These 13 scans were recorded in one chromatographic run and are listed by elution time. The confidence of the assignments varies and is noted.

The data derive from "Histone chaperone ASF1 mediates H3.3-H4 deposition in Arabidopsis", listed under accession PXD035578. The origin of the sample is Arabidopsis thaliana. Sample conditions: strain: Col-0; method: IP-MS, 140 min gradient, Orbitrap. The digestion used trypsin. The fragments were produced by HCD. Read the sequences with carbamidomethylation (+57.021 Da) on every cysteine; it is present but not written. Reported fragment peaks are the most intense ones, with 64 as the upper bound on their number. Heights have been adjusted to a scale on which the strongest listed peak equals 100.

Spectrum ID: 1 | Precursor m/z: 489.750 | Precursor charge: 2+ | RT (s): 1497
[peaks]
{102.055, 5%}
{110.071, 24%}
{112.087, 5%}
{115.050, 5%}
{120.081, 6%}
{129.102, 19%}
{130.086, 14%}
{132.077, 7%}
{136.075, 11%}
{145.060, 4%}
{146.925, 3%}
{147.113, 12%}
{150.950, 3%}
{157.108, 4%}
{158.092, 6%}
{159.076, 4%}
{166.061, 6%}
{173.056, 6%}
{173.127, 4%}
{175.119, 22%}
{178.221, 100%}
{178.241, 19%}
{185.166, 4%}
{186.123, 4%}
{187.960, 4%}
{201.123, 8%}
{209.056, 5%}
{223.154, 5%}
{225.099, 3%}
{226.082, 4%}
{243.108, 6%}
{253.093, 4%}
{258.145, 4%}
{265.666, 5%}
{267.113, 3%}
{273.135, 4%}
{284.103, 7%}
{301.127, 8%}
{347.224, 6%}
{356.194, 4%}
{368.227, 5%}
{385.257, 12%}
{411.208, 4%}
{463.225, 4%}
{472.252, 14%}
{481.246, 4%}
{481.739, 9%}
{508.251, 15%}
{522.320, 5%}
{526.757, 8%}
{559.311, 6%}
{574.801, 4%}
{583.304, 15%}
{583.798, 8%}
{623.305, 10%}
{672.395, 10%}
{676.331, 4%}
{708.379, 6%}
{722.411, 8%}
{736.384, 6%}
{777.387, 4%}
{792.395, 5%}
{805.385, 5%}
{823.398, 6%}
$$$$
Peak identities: 102.055 immonium E | 129.102 y1-H2O | 130.086 y1-NH3 | 147.113 y1 | 225.099 b2-H2O | 226.082 b2-NH3 | 243.108 b2 | 347.224 y3 | 356.194 b3 | 481.246 p-NH3++ | 559.311 y5-CH4SO | 623.305 y5 | 672.395 y6-CH4SO | 736.384 y6
Top candidate: NQLM[Oxidation]ESLK
Confidence: uncertain
Observed mass: 977.485 Da

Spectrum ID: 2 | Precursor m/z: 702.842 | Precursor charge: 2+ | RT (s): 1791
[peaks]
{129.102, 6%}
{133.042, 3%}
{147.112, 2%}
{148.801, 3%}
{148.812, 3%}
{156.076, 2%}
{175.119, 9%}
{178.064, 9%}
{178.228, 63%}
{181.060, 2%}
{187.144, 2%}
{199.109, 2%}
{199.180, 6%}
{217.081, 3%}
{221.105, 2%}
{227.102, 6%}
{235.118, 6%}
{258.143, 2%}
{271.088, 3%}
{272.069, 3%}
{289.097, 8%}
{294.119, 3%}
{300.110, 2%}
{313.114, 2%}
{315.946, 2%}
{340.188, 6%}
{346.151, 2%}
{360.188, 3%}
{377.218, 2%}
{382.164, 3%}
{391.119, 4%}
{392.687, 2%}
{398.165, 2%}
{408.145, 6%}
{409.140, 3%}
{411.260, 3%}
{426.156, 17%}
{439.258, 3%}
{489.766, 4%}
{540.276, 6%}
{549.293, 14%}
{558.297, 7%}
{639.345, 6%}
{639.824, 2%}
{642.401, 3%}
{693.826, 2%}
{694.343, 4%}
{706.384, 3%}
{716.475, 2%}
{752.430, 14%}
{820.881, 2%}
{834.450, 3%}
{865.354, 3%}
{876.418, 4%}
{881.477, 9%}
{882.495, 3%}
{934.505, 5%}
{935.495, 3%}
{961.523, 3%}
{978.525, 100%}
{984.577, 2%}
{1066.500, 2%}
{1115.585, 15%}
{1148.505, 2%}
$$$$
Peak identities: 133.042 a1 | 175.119 y1 | 199.109 internal PE-CO | 227.102 internal PE | 235.118 internal HP | 271.088 b2-H2O | 272.069 b2-NH3 | 289.097 b2 | 340.188 internal PEL | 360.188 y3-NH3 | 377.218 y3 | 398.165 a3 | 408.145 b3-H2O | 426.156 b3 | 439.258 internal PELV | 489.766 y8++ | 540.276 y4 | 549.293 y9-H2O++ | 558.297 y9++ | 639.345 y5 | 693.826 p-NH3++ | 752.430 y6 | 881.477 y7 | 978.525 y8 | 1115.585 y9
Top candidate: CQHPELVYTTR selected as M+1
Confidence: secure
Formula: C60H94N18O19S | Calculated monoisotopic mass: 1402.6663 Da | Explained intensity: 59% | Backbone bonds with an ion: 8 of 10 | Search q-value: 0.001 | Observed mass: 1403.669 Da (M+1 peak)

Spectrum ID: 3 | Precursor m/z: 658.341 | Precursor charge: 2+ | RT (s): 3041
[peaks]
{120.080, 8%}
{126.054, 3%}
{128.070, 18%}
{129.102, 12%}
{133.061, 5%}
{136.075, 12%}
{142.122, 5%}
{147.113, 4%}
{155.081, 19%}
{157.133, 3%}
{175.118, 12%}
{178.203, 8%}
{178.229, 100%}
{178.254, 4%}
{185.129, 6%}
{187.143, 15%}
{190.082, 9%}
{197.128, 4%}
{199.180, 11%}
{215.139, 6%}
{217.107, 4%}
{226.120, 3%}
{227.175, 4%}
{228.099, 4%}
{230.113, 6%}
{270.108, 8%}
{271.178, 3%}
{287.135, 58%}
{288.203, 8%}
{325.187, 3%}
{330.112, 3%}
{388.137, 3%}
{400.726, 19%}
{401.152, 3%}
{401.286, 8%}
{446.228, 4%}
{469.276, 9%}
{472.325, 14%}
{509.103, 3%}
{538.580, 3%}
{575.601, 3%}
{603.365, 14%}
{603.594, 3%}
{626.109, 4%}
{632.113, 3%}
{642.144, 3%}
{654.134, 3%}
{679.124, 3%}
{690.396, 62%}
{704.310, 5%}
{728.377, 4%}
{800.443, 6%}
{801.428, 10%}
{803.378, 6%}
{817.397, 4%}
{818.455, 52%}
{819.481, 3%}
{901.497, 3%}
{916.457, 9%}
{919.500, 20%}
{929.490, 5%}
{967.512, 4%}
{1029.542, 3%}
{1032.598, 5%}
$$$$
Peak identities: 133.061 y1 | 190.082 y2 | 270.108 y3-NH3 | 287.135 y3 | 446.228 b4 | 704.310 b6 | 803.378 b7 | 916.457 b8 | 1029.542 b9
Top candidate: STKEEEVLIPGN
Confidence: secure
Formula: C56H94N14O22 | Calculated monoisotopic mass: 1314.6667 Da | Explained intensity: 16% | Backbone bonds with an ion: 7 of 11 | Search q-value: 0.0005 | Observed mass: 1314.667 Da

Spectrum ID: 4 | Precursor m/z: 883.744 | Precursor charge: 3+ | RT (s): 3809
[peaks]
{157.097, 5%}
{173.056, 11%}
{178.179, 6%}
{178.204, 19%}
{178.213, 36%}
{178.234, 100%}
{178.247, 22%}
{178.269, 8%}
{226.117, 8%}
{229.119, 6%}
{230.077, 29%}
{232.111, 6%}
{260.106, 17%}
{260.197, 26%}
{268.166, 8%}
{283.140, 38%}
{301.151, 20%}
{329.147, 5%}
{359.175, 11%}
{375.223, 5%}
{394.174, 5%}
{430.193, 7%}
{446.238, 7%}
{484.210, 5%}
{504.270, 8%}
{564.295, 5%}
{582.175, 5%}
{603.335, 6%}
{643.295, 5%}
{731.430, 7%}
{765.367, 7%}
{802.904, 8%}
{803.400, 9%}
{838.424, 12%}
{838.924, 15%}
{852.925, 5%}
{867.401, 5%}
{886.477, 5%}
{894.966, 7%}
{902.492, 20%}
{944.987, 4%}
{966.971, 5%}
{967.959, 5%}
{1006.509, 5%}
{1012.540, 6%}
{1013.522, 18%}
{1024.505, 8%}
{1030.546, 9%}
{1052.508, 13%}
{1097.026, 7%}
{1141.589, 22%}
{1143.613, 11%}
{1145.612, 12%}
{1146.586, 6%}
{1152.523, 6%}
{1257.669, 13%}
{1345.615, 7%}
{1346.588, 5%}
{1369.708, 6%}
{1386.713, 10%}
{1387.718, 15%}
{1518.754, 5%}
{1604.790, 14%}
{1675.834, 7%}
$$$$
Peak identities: 173.056 b2 | 230.077 b3 | 260.197 y2 | 301.151 a4 | 329.147 b4 | 375.223 y3 | 504.270 y4 | 603.335 y5 | 731.430 y6 | 802.904 y14++ | 803.400 y14++ isotope | 902.492 y8 | 966.971 y18++ | 1012.540 y9-H2O | 1013.522 y9-NH3 | 1030.546 y9 | 1257.669 y11 | 1369.708 y12-NH3 | 1386.713 y12 | 1387.718 y12 isotope | 1604.790 y14
Top candidate: GDGVEGSNGGDVSMENLQGNKVEDLK selected as M+1
Confidence: secure
Formula: C106H174N32O45S | Calculated monoisotopic mass: 2647.2032 Da | Explained intensity: 33% | Backbone bonds with an ion: 14 of 25 | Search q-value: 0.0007 | Observed mass: 2648.210 Da (M+1 peak)

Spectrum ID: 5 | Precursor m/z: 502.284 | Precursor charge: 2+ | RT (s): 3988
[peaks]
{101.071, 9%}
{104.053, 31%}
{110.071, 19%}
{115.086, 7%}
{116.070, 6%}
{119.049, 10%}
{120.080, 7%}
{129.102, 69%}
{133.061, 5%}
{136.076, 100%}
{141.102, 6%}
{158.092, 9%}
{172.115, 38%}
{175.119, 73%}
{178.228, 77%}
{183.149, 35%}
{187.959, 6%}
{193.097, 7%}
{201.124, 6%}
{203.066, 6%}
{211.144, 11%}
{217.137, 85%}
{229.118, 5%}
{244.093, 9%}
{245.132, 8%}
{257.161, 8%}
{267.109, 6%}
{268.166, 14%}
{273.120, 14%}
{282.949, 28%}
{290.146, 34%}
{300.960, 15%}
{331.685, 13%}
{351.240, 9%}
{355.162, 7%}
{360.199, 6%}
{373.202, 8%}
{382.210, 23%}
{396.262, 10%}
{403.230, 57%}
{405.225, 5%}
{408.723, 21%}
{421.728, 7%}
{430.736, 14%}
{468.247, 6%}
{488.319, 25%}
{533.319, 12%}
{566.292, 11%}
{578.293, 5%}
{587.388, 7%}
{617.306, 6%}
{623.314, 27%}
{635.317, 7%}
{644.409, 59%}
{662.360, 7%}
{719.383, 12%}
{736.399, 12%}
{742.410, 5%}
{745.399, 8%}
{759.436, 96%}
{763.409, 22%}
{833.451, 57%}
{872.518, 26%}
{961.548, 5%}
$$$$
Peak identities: 104.053 immonium M | 158.092 y1-NH3 | 175.119 y1 | 217.137 a2 | 245.132 b2 | 257.161 y2-NH3 | 488.319 y4 | 587.388 y5 | 644.409 y6 | 742.410 y7-NH3 | 759.436 y7 | 872.518 y8
Top candidate: MLDGVTIVR
Confidence: secure
Formula: C43H78N12O13S | Calculated monoisotopic mass: 1002.5532 Da | Explained intensity: 32% | Backbone bonds with an ion: 6 of 8 | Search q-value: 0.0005 | Observed mass: 1002.553 Da

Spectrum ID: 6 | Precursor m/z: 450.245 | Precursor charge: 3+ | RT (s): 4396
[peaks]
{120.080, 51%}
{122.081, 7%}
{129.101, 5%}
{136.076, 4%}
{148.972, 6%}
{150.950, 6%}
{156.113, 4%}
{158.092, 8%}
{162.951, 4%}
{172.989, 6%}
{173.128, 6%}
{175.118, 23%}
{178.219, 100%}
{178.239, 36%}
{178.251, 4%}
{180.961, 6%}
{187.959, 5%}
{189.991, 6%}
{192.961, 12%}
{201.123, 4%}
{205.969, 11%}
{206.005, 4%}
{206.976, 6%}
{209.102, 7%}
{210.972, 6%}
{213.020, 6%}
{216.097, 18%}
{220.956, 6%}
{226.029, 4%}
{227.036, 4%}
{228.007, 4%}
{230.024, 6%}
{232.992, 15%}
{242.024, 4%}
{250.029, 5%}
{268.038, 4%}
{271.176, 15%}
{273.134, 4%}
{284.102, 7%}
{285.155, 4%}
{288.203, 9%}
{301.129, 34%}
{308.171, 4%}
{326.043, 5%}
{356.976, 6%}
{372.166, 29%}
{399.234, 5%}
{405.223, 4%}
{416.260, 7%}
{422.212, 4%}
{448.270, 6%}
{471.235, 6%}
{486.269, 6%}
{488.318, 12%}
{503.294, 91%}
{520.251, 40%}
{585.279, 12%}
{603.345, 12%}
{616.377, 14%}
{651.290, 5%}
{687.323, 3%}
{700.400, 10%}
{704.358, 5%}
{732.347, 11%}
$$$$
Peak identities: 120.080 immonium F | 136.076 immonium Y | 158.092 y1-NH3 | 173.128 internal LS-CO | 175.118 y1 | 201.123 internal LS | 209.102 internal HA | 216.097 internal SQ | 271.176 y2-NH3 | 273.134 a2 | 285.155 internal AVN | 288.203 y2 | 301.129 b2 | 308.171 internal HAV | 372.166 b3 | 399.234 y3-NH3 | 416.260 y3 | 422.212 internal HAVN | 471.235 b4 | 486.269 y4-NH3 | 503.294 y4 | 585.279 b5 | 616.377 y5 | 732.347 b6
Top candidate: YHAVNFLSQIR selected as M+1
Confidence: secure
Formula: C62H94N18O16 | Calculated monoisotopic mass: 1346.7095 Da | Explained intensity: 48% | Backbone bonds with an ion: 9 of 10 | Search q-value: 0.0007 | Observed mass: 1347.713 Da (M+1 peak)

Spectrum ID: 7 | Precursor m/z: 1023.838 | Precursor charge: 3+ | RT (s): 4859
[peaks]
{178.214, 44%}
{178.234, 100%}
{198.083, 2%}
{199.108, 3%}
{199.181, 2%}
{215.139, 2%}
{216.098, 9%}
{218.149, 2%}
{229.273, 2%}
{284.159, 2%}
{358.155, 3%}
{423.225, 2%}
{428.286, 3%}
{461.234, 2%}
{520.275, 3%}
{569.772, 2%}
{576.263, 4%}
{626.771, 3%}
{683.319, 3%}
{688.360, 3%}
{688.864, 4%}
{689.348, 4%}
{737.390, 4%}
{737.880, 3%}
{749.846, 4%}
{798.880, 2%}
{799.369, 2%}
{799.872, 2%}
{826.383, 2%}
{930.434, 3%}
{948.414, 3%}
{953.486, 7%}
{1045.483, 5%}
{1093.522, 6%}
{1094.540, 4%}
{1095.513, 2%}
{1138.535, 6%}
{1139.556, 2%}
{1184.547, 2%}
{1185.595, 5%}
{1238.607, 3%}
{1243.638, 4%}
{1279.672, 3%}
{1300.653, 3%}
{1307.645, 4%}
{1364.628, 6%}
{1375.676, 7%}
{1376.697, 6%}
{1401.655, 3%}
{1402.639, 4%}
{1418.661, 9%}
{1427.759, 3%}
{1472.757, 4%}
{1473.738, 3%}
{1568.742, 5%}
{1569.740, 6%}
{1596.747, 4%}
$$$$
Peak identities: 218.149 y2 | 428.286 y4 | 626.771 b11-H2O++ | 683.319 b12-H2O++ | 688.360 y13++ | 688.864 y13++ isotope | 798.880 b14++ | 953.486 y9 | 1472.757 y14 | 1568.742 a14 | 1569.740 a14 isotope | 1596.747 b14
Top candidate: ARTDHMIQDDSLNVPPPVEPPTDDPIAK selected as M+1
Confidence: uncertain
Observed mass: 3068.492 Da (M+1 peak)

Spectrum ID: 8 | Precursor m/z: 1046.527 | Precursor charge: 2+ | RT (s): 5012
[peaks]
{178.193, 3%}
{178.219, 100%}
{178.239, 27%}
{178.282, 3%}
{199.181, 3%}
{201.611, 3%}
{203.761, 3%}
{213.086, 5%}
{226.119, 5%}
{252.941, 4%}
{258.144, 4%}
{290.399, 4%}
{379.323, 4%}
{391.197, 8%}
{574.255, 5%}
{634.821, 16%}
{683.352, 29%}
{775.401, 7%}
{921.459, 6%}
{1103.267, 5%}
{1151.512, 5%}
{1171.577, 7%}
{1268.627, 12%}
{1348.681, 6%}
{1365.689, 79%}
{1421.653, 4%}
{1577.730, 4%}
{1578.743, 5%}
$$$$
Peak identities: 213.086 internal PD | 258.144 b3 | 634.821 y11++ | 683.352 y12++ | 775.401 y6 | 921.459 b10 | 1171.577 y10 | 1268.627 y11 | 1348.681 y12-NH3 | 1365.689 y12
Top candidate: GLSASVPDPPPNANPNLEFR
Confidence: probable
Formula: C92H142N26O30 | Calculated monoisotopic mass: 2091.0385 Da | Explained intensity: 46% | Backbone bonds with an ion: 5 of 19 | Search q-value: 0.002 | Observed mass: 2091.039 Da

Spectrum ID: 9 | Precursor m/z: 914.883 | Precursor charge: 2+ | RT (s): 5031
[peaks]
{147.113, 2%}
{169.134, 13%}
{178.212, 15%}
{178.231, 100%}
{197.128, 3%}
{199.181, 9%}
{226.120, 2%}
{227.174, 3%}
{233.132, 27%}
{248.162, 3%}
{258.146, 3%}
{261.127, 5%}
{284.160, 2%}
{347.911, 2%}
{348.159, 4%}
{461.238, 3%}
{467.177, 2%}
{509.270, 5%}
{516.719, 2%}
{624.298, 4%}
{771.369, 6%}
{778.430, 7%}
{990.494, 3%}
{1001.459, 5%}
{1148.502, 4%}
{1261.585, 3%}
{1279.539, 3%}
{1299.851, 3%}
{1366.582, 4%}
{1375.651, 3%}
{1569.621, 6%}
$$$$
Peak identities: 147.113 y1 | 197.128 b2-CH4SO | 233.132 a2 | 248.162 y2 | 261.127 b2 | 284.160 b3-CH4SO | 348.159 b3 | 467.177 internal SDYT | 509.270 y4 | 624.298 y5 | 771.369 y6 | 1001.459 y8 | 1279.539 y10 | 1366.582 y11
Top candidate: M[Oxidation]ISDSDYTEFDNFTK
Confidence: secure
Formula: C79H113N17O31S | Calculated monoisotopic mass: 1827.7509 Da | Explained intensity: 29% | Backbone bonds with an ion: 10 of 14 | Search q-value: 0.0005 | Observed mass: 1827.751 Da

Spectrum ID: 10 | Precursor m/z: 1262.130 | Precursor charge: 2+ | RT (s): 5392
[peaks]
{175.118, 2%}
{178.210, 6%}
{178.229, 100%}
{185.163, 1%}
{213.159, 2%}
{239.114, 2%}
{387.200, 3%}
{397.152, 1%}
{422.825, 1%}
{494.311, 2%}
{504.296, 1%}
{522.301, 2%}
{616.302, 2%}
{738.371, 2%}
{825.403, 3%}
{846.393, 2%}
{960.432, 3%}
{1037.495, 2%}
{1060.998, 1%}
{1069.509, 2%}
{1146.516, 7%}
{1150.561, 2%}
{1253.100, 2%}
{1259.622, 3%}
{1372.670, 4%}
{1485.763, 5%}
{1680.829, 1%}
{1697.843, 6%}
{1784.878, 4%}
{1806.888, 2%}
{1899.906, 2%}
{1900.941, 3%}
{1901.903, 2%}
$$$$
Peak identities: 175.118 y1 | 185.163 a2 | 213.159 b2 | 387.200 y3 | 504.296 b5-H2O | 522.301 b5 | 616.302 y5 | 738.371 b7 | 825.403 b8 | 846.393 y7 | 960.432 y8 | 1037.495 b10 | 1060.998 y18-NH3++ | 1069.509 y18++ | 1146.516 y9 | 1150.561 b11 | 1253.100 p-NH3++ | 1372.670 y11 | 1485.763 y12 | 1680.829 y14-NH3 | 1697.843 y14 | 1784.878 y15 | 1899.906 y16
Top candidate: IVATHTDSPDILIWNTETQPDR selected as M+1
Confidence: secure
Formula: C110H172N30O38 | Calculated monoisotopic mass: 2521.2449 Da | Explained intensity: 33% | Backbone bonds with an ion: 14 of 21 | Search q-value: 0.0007 | Observed mass: 2522.245 Da (M+1 peak)

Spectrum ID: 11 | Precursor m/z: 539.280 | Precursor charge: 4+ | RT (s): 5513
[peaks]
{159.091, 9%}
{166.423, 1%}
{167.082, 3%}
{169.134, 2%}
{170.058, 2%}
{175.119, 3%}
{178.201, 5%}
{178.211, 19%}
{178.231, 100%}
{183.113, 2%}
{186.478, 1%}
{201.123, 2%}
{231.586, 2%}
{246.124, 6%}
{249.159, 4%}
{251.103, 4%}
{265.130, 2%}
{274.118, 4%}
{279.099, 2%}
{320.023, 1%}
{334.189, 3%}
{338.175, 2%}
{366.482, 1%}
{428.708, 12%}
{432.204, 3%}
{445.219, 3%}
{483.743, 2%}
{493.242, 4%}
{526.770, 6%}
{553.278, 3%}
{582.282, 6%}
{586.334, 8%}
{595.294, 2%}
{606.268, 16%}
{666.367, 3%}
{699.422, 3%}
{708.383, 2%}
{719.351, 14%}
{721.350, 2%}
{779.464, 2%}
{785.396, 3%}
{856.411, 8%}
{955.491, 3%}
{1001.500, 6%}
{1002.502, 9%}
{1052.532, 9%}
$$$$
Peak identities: 159.091 immonium W | 175.119 y1 | 334.189 internal PVH | 428.708 y7++ | 432.204 y3 | 526.770 y9++ | 582.282 y10-H2O++ | 586.334 b5 | 606.268 y5 | 699.422 b6 | 719.351 y6 | 856.411 y7 | 1052.532 y9
Top candidate: KWITGISWEPVHLSSPCR selected as M+1
Confidence: secure
Formula: C98H149N27O26S | Calculated monoisotopic mass: 2152.0888 Da | Explained intensity: 33% | Backbone bonds with an ion: 8 of 17 | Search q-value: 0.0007 | Observed mass: 2153.091 Da (M+1 peak)

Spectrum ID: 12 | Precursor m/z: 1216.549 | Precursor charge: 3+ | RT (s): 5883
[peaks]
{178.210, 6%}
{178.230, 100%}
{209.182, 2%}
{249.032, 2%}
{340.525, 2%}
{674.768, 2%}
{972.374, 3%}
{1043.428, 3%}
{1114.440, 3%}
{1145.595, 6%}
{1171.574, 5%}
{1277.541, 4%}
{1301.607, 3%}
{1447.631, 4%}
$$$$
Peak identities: 972.374 y8 | 1043.428 y9 | 1114.440 y10 | 1277.541 y11 | 1301.607 b12 | 1447.631 y13
Top candidate: SGHSFQQSETIVQPGSLESEAGIYAACYDNTGSR selected as M+1
Confidence: uncertain
Observed mass: 3646.625 Da (M+1 peak)

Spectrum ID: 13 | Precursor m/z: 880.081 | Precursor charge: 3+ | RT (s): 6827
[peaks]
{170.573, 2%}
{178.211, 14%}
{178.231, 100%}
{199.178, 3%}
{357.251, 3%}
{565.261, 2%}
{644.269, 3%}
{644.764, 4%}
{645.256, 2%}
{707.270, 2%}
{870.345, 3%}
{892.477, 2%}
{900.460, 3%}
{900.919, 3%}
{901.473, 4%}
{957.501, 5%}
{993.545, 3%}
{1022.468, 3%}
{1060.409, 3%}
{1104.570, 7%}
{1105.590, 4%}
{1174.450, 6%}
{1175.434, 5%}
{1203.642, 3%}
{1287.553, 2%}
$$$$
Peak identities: 357.251 y3 | 644.269 b12++ | 870.345 b8-H2O | 957.501 y10 | 1060.409 b10 | 1104.570 y11 | 1174.450 b11 | 1203.642 y12
Top candidate: DSHSCTTVGDNLFVFGGTDGVNPLK selected as M+1
Confidence: probable
Formula: C113H173N31O40S | Calculated monoisotopic mass: 2636.2177 Da | Explained intensity: 17% | Backbone bonds with an ion: 7 of 24 | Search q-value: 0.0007 | Observed mass: 2637.221 Da (M+1 peak)